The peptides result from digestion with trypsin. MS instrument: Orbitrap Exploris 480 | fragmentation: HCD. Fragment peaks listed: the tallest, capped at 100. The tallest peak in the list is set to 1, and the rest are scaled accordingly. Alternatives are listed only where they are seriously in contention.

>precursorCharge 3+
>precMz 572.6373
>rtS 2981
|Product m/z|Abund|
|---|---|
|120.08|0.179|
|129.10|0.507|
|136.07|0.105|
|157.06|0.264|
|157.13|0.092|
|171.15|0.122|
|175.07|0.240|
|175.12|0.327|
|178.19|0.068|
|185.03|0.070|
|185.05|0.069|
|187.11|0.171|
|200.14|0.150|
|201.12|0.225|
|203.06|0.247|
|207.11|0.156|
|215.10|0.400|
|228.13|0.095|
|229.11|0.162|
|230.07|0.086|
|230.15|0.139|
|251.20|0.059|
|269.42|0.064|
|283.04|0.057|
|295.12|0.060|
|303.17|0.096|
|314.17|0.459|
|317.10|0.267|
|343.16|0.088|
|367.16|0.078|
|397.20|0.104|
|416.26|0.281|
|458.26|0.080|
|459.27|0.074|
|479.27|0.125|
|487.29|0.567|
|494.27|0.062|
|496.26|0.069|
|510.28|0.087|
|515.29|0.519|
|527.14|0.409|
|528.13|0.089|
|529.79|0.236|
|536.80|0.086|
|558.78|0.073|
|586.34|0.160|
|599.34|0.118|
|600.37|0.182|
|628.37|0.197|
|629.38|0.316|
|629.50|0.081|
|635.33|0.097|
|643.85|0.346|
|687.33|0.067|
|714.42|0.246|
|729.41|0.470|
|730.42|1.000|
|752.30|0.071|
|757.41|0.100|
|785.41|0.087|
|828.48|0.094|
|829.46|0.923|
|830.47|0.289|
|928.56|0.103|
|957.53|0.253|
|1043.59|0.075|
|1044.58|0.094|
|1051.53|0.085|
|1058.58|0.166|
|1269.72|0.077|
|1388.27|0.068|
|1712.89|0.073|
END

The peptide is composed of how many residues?
Its length is 15 residues.

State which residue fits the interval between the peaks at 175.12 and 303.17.
gap=128.05; residue=glutamine (Q); residue mass=128.06

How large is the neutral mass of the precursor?
Using (m/z − 1.00728) × 3, the mass is 1714.890 Da.

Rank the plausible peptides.
SDNIDLTKDNLALQR - very strong

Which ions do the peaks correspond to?
487.29 [y4] | 643.85 [y11++] | 175.12 [y1] | 416.26 [y3] | 317.10 [b3] | 957.53 [y8] | 203.06 [b2] | 714.42 [y6] | 175.07 [a2] | 529.79 [y9++] | 1058.58 [y9] | 586.34 [y10++] | 479.27 [y8++] | 757.41 [y13++] | 635.33 [y11-NH3++] | 303.17 [y2] | 343.16 [int(DNI)] | 185.05 [b2-H2O]
Probably co-isolated: VDVVTLGPSVR/2 at m/z 571.33, with 215.10 [b2] | 314.17 [b3] | 515.29 [y5] | 628.37 [y6] | 729.41 [y7]